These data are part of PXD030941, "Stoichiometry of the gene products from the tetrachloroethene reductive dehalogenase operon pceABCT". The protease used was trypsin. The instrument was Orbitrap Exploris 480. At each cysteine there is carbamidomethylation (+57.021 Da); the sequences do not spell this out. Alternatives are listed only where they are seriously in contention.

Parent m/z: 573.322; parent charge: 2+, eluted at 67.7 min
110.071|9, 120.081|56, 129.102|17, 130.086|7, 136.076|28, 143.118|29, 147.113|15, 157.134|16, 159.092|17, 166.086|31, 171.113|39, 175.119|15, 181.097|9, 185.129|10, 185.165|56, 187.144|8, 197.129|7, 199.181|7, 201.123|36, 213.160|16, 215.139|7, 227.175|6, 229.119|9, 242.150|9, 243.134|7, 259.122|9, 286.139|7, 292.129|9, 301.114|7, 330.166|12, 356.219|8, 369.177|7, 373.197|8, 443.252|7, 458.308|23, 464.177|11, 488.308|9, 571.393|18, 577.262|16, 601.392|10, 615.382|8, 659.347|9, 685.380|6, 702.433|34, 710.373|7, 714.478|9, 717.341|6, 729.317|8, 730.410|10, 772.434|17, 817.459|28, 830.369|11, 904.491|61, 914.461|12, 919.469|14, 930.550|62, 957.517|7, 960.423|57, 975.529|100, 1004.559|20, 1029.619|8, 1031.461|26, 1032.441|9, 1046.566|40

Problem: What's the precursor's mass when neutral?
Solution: Taking the proton mass 1.00728 off the m/z and then multiplying by 2 gives 1144.629 Da.

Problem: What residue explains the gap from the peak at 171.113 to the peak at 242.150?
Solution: Subtraction gives 71.037, which matches the residue mass of alanine (A) (71.037).

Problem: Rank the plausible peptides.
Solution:
* VAASDMLGLLR [99%]

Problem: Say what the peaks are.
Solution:
* 143.118 = a2
* 171.113 = b2
* 175.119 = y1
* 242.150 = b3
* 458.308 = y4
* 571.393 = y5
* 702.433 = y6
* 817.459 = y7
* 904.491 = y8
* 957.517 = y9-H2O
* 975.529 = y9
* 1046.566 = y10
Further peaks fit a co-eluting peptide: IVSEIIELVK, 2+, precursor 571.86. Ions: y1 147.113, b2 213.160, y4 488.308, y5 601.392, y6 714.478, y8 930.550, y9 1029.619